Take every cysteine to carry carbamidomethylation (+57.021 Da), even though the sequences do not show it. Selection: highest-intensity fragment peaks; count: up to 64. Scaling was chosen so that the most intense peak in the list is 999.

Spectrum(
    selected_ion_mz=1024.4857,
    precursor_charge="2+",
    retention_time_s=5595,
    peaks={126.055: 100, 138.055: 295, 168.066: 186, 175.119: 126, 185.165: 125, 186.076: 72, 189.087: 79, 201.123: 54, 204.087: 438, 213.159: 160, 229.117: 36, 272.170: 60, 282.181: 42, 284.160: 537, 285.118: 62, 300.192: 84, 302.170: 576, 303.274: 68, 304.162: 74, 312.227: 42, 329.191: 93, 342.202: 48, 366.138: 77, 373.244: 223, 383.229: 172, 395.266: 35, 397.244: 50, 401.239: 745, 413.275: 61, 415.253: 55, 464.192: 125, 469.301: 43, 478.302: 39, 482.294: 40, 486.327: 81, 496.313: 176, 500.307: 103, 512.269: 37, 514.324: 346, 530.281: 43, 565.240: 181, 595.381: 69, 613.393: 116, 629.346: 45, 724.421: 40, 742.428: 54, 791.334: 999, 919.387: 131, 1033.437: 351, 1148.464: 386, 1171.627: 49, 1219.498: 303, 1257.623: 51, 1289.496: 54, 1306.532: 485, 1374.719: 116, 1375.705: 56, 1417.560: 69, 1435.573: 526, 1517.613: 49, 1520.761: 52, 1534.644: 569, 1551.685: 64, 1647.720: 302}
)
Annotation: y1 = 175.119; y2 = 304.162; y3 = 464.192; y4 = 565.240; y6 = 791.334; y7 = 919.387; y8 = 1033.437; y9 = 1148.464; y10 = 1219.498; y11 = 1306.532; y12 = 1435.573; y13 = 1534.644; y14 = 1647.720; b2 = 189.087; b3 = 302.170; b4 = 401.239; b5 = 514.324; b6 = 613.393; b7 = 742.428; b12 = 1257.623; y11-NH3 = 1289.496; y12-H2O = 1417.560; y13-NH3 = 1517.613; b3-H2O = 284.160; b4-H2O = 383.229; b5-H2O = 496.313; b6-H2O = 595.381; b7-H2O = 724.421; a4 = 373.244; a5 = 486.327; int. LV-CO = 185.165; int. SL = 201.123; int. LV = 213.159; int. VE = 229.117; int. SLV-H2O = 282.181; int. SLV = 300.192; int. VIV = 312.227; int. IVE = 342.202; int. SLVI = 413.275
Peptide: TSLVIVESADNQPETCER
Estimated confidence: almost certain, 99%
Modifications: only the fixed ones
Formula: C83H138N24O34S
Calculated mass: 2046.9528 Da
Precursor mass error: +2.0 ppm
Cleavages seen: 15 of 17
Precursor neutral mass: 2046.957 Da
Residues the ladder does not order: T1-S2, P13-E14

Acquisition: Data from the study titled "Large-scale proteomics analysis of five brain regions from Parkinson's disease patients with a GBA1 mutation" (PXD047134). Sample origin: Homo sapiens. Recorded for this sample: material: brain tissue; clinical group: idiopathic Parkinson's disease. Digestion was done with trypsin. Instrument and fragmentation method: Q Exactive HF, HCD.